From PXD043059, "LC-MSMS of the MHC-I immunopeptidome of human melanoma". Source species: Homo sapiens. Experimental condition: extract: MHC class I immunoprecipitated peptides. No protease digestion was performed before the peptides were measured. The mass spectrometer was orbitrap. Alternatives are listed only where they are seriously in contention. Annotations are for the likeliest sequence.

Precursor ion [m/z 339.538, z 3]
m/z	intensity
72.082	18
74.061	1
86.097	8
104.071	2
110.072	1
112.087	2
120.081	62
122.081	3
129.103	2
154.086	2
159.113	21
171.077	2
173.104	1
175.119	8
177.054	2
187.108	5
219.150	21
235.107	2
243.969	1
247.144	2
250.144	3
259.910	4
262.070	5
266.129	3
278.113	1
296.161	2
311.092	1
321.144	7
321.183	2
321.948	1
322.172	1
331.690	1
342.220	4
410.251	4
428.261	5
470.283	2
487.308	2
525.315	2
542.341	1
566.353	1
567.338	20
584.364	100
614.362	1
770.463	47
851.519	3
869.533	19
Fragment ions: 584.364 -> y5; 120.081 -> Imm-F; 770.463 -> y7; 219.150 -> a2; 159.113 -> int. VS-CO; 567.338 -> y5-NH3; 869.533 -> y8; 72.082 -> Imm-V; 175.119 -> y1; 187.108 -> int. VS; 410.251 -> int. PGVR; 342.220 -> y6++; 851.519 -> y8-H2O; 247.144 -> b2; 112.087 -> Imm-R-NH3; 487.308 -> y4; 470.283 -> y4-NH3
Proposed sequence: FVSVPGVRR
Confidence in the match: 0.99
Lower-ranked matches: none found
PTMs: none | Elemental formula: C46H77N15O11 | Explained intensity: 83% | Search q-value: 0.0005 | Measured neutral mass: 1015.592 Da